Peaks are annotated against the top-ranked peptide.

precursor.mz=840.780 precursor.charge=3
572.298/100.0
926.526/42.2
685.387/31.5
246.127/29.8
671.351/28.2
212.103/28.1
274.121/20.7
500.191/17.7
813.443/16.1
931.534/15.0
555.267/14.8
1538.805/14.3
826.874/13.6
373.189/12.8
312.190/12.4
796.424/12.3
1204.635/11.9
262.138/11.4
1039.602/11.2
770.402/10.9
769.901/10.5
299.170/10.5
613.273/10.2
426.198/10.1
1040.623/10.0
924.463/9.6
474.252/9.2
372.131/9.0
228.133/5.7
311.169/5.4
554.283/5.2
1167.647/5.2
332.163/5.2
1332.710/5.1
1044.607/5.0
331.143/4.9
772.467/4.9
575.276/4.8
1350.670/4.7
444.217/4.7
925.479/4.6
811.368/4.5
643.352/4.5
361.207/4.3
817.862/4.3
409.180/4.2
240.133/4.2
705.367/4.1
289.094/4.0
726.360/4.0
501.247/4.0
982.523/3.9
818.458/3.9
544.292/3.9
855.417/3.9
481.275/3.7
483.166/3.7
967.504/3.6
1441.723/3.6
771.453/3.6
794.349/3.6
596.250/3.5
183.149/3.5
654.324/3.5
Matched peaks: {"y2": 262.138, "y3": 361.207, "y5": 572.298, "y6": 685.387, "y7": 813.443, "y8": 926.526, "y9": 1039.602, "y12": 1441.723, "y13": 1538.805, "y13++": 769.901, "y16++": 925.479, "b2": 274.121, "b3": 373.189, "b4": 501.247, "b6": 671.351, "b9": 982.523, "y7-NH3": 796.424, "b6-NH3": 654.324, "a2": 246.127, "a6": 643.352, "internal PN": 212.103, "internal VQ": 228.133, "internal C[+57.0215]Q": 289.094, "internal VQA": 299.170, "internal PNV": 311.169, "internal PLT": 312.190, "internal PNC[+57.0215]": 372.131, "internal PNVD": 426.198, "internal PNC[+57.0215]Q": 500.191, "internal PNC[+57.0215]QI": 613.273, "internal PNC[+57.0215]QIL": 726.360, "y13++ isotope": 770.402}
Putative peptide: C[+57.0215]IVQAVPLTPNC[+57.0215]QILQLPNVDK
Confidence: 0.99
Modified residues: carbamidomethylation on C1 and carbamidomethylation on C12; Elemental formula: C110H186N30O33S2; Share of listed intensity explained: 72%; Bond coverage: 13 of 21; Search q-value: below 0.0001; Source protein: Protein translocation protein SEC63 (SEC63, P14906); Position in protein: 358-379; Species: Saccharomyces cerevisiae; Observed mass: 2519.318 Da; Order taken from the database: C1-I2, A5-V6, P7-T9, N11-Q13, P18-N19, D21-K22

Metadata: In terms of species, the sample is from Saccharomyces cerevisiae. Digestion protease: trypsin. Acquisition details: instrument Q Exactive, fragmentation HCD.